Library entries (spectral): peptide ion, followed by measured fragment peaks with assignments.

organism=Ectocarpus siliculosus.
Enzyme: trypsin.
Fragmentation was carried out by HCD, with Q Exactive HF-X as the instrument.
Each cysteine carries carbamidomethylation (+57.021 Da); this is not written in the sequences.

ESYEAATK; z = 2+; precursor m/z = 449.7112
70.066 2
72.082 19
74.061 10 imm. T
84.045 12 imm. E-H2O
84.081 10 imm. K-NH3
86.097 1
87.056 1
101.108 2 imm. K
102.055 26 a1
104.053 2
110.072 5
126.055 9
129.066 2
129.102 17 y1-H2O
129.113 1
130.086 11 y1-NH3
131.082 27
136.076 100 imm. Y
141.066 2
143.082 1 internal AA
143.118 3
144.066 2
147.044 2
147.113 31 y1
154.050 3
155.082 2 internal AT-H2O
159.077 17
159.090 1
171.077 17
171.113 2
173.092 5 internal AT
173.129 1
175.119 5
181.062 3
187.072 2
189.087 9 a2
199.072 12 b2-H2O
201.087 3 internal EA
201.123 1
205.097 1
212.141 2
215.989 5
217.082 6 b2
223.108 8 internal SY-CO
225.099 2
226.119 1 internal AAT-H2O
230.150 6 y2-H2O
244.129 2 internal AAT
245.077 2
248.160 25 y2
251.103 3 internal SY
258.144 1
265.118 5 internal YE-CO
270.148 1
272.126 2 internal EAA
274.120 1
275.124 2
276.089 2
278.155 1
279.155 2
293.113 13 internal YE
301.189 2 y3-H2O
302.269 1
316.131 5
319.198 18 y3
324.158 1
332.670 3 y6-H2O++
334.141 4
334.195 7
336.179 3
341.674 6 y6++
344.123 5
355.164 2
361.026 3
362.135 4 b3-H2O
363.023 5
364.149 5 internal YEA
372.225 3 y4-H2O
380.148 2 b3
390.235 39 y4
432.203 3
491.178 4 b4-H2O
496.201 2
501.268 14 y5-H2O
504.178 2
519.277 30 y5
539.192 2
540.202 2
547.232 3
562.208 1
574.218 1
611.230 4
619.248 1
623.750 1
646.322 2
664.337 1
676.269 4
682.341 10 y6
740.269 3
769.367 2 y7
Reliability: almost certain

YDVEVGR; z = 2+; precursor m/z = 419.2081
69.071 1
70.066 9
71.086 2
72.082 19 imm. V
74.061 2
84.045 2 imm. E-H2O
84.082 6
85.102 2
86.097 44
89.072 3
91.055 1
101.072 3
102.056 2 imm. E
110.072 7
112.088 2 imm. R-NH3
115.087 1
119.050 3
120.081 11
123.118 3
129.066 2
129.103 18
130.087 3
136.076 100 imm. Y
143.118 1
145.097 1
147.045 2
147.113 6
149.024 4
155.082 1
155.119 1
157.133 4
158.093 5 y1-NH3
159.113 2
171.113 2
172.108 1
173.093 2
173.129 1
175.120 17 y1
183.077 3
183.150 1
187.108 2
187.145 2
191.118 1
199.181 3
200.104 3
201.123 3 internal VE-CO
202.108 1
207.113 8
210.026 1
215.114 2 y2-NH3
215.139 1
216.123 2
217.125 3
218.129 3
223.156 2
226.156 2
229.119 4 internal VE
232.142 5 y2
233.093 11
233.165 2
235.111 2
237.124 3
244.167 1
246.182 1
248.162 2
251.103 16 a2
251.152 2
265.119 2
277.677 1
279.098 17 b2
302.273 2
304.164 1
307.187 1
314.182 3 y3-NH3
318.146 1
319.112 1
320.176 2
320.676 2
331.210 16 y3
332.160 2
344.147 1 internal DVE
361.200 7
377.147 1
377.726 2
378.168 2 b3
439.228 1
442.242 2 y4-H2O
460.253 16 y4
472.288 2
495.256 1
508.260 1
543.778 1
559.321 23 y5
595.319 6
613.371 5
639.285 1
640.341 2
674.349 11 y6
Reliability: almost certain

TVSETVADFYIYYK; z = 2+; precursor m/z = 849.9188
120.081 21 imm. F
128.107 5
129.103 17 y1-H2O
130.087 6 y1-NH3
136.076 18 imm. Y
143.119 7 internal VA-CO
147.114 10 y1
155.119 3
169.134 3
171.077 3
171.113 9 internal VA
173.129 100 a2
175.120 6
183.113 3 b2-H2O
183.150 2
185.166 3
186.088 5
187.108 3 internal VS
189.088 7 internal SE-CO
199.072 3 internal SE-H2O
199.109 3
200.141 3
201.124 41 b2
204.135 3
212.104 5
213.088 4
215.140 3
217.083 15 internal SE
228.135 3
229.117 4
233.129 5
235.110 3 internal DF-CO
243.136 3
261.125 4
263.104 3 internal DF
270.145 7 b3-H2O
272.172 3
277.157 2 internal YI
283.144 3 internal FY-CO
288.157 8 b3
299.139 3
300.120 15 internal SET-H2O
310.177 12 y2
311.139 3 internal FY
311.175 5
318.131 13 internal SET
334.141 4 internal ADF
341.147 3
371.194 5
376.193 5
399.188 10 b4-H2O
401.169 3
417.201 5 b4
424.225 3 internal FYI
426.164 4
470.228 3
473.240 23 y3
482.227 7
497.203 6 internal ADFY
500.237 7 b5-H2O
516.250 2
518.250 3 b5
539.252 4 internal DFYI
551.318 2
581.296 3
586.329 11 y4
610.287 7
679.307 2
732.330 3
749.392 7 y5
773.356 4
810.406 3
823.475 17
841.406 2 p-NH3++
844.481 9
866.134 4
873.006 3
895.390 3
896.464 11 y6
904.477 3
913.404 3
930.031 4
973.548 10
1008.465 4
1011.480 11 y7
1026.503 3
1037.575 5
1082.523 28 y8
1086.582 3
1095.090 10
1116.636 3
1160.109 3
1168.626 9
1181.593 12 y9
1250.150 3
1272.603 3
1282.639 9 y10
1298.692 4
1411.684 3 y11
1498.719 16 y12
Reliability: almost certain

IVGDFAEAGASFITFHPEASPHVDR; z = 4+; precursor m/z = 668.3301
185.165 60 a2
186.124 16
191.118 9 internal FA-CO
199.180 7
201.087 14 internal AE
201.123 11
202.107 24
207.112 7
213.160 25 b2
214.118 6
216.098 8 internal GAS
219.114 25 internal FA
228.134 6
229.119 7
233.163 9
235.110 8
272.124 13 internal VGD
283.142 6
284.188 8
284.683 6
285.135 6 internal FH
285.184 7
302.279 7
320.124 19 internal GDF
345.155 6
346.147 7
348.155 8 internal FAE
355.070 6
357.176 6
359.028 12
361.026 6
362.140 6
363.166 6 internal GASF
385.207 7 b4
386.180 9 internal TFH
391.155 13
419.194 8 internal VGDF
430.089 6
467.227 10
485.286 9
504.243 11 y9++
520.204 7
563.770 8 y10-H2O++
567.366 8
572.777 16 y10++
589.288 7
612.256 6
623.328 12 y5
626.268 7
628.907 6
636.330 7
642.908 15
646.316 9 y11++
650.325 6
673.377 8
674.361 6
696.834 28 y12++
705.364 6
710.355 6 y6
732.353 6 b7
733.355 10
737.363 27
753.376 30 y13++
781.396 14 y7
803.390 6 b8
820.005 9
826.913 27 y14++
831.431 8
833.409 6
837.405 6
860.412 10 b9
861.417 14 y15-H2O++
868.396 10
870.426 32 y15++
877.421 6
878.434 10
887.443 6
895.465 6
905.462 6
905.932 7 y16++
906.449 15
910.432 7 y8
919.427 7
932.443 9
933.442 12
934.456 47 y17++
969.977 28 y18++
974.492 7
1007.489 100 y9
1025.487 7 y19-H2O++
1034.500 14 y19++
1069.385 6
1070.007 9 y20++
1070.541 9
1089.530 17
1108.562 6
1144.548 23 y10
1234.646 8
1291.604 7 y11
1392.658 9 y12
Reliability: almost certain

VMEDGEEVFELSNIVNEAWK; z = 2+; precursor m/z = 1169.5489
169.133 7
175.119 16
186.124 8
187.072 14 internal GE
197.128 9
203.121 32 a2
209.139 12
212.103 10
214.086 8
228.133 7 internal NI
229.119 9 internal EV
231.117 25 b2
237.135 18
244.166 7
259.092 7 internal EE
261.091 7 internal ME
268.165 11
272.170 11
286.140 7
298.103 7 internal GEE-H2O
302.097 10 internal EDG
302.257 8
302.293 8
315.129 11 internal NEA
316.115 13 internal GEE
333.192 28 y2
339.201 7
358.165 7
376.118 13 internal MED
401.168 7
404.231 21 y3
413.128 8
415.183 12 internal GEEV
431.141 24 internal EDGE
475.185 9 b4
476.259 7
512.201 8
530.210 18
532.203 7 b5
533.274 18 y4
542.171 8
560.184 9
562.181 13
575.335 22
576.328 12
630.284 8 y5-NH3
640.287 8
641.241 7
643.234 8 b6-H2O
647.314 51 y5
657.319 10
659.252 12
661.246 17 b6
691.218 7
728.352 8
746.384 44 y6
747.378 15
756.382 9
760.319 8
772.271 8 b7-H2O
790.283 33 b7
844.341 9
859.456 16 y7
864.379 9
889.352 23 b8
948.450 7
963.473 8
973.509 29 y8
974.497 15
1036.450 7
1044.505 7
1050.436 11
1060.543 74 y9
1062.532 12
1064.510 7
1100.530 7
1118.544 7
1137.531 8
1142.552 7
1149.506 17
1156.568 8
1160.546 9 p-H2O++
1173.626 50 y10
1175.584 13
1201.681 8
1236.602 9
1276.611 7
1285.637 8 y11-NH3
1302.672 50 y11
1352.578 9
1363.605 8
1431.710 9 y12-H2O
1432.679 12
1449.737 100 y12
1548.802 32 y13
1677.853 23 y14
1678.832 18
1863.869 8
1864.900 10
1978.908 9 y17
Reliability: almost certain